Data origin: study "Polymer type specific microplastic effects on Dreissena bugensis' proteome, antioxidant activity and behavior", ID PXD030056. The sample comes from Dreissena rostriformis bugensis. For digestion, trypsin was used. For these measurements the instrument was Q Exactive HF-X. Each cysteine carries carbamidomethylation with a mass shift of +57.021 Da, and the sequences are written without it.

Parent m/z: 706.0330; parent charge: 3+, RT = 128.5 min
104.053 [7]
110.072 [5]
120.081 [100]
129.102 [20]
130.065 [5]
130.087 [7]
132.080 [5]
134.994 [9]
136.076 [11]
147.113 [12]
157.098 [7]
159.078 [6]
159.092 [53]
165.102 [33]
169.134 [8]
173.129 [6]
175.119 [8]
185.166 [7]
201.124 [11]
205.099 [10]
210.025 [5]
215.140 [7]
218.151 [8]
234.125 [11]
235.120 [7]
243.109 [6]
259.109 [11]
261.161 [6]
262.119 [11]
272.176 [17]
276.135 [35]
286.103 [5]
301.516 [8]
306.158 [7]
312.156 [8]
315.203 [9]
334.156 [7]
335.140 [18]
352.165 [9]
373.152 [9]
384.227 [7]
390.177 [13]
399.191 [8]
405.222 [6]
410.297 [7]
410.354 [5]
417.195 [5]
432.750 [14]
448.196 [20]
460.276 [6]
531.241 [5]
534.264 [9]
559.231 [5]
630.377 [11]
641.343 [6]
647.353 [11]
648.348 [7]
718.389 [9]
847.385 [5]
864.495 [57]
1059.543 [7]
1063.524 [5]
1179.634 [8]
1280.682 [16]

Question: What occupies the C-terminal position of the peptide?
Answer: K, that is, lysine.

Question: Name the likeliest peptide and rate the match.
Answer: FQNFWITDSIPHAVEIAK
How sure: confident, 99%

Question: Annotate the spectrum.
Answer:
immonium H 110.07
immonium F 120.08
y1-H2O 129.10
y1-NH3 130.09
y1 147.11
immonium W 159.09
y2-NH3 201.12
int(IT) 215.14
y2 218.15
int(NF-CO) 234.13
int(PH) 235.12
int(QN) 243.11
b2-NH3 259.11
int(NF) 262.12
b2 276.14
int(PHA) 306.16
int(FW) 334.16
b3-NH3 373.15
y7^2 384.23
b3 390.18
int(PHAV) 405.22
int(ITDS) 417.20
y8^2 432.75
int(NFW) 448.20
y4 460.28
int(PHAVE) 534.26
y6 630.38
int(PHAVEI) 647.35
y8 864.50
y11 1179.63
y12 1280.68

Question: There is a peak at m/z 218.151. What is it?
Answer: Ion y2 is the peak at m/z 218.151: the last 2 residues (AK), charge 1+.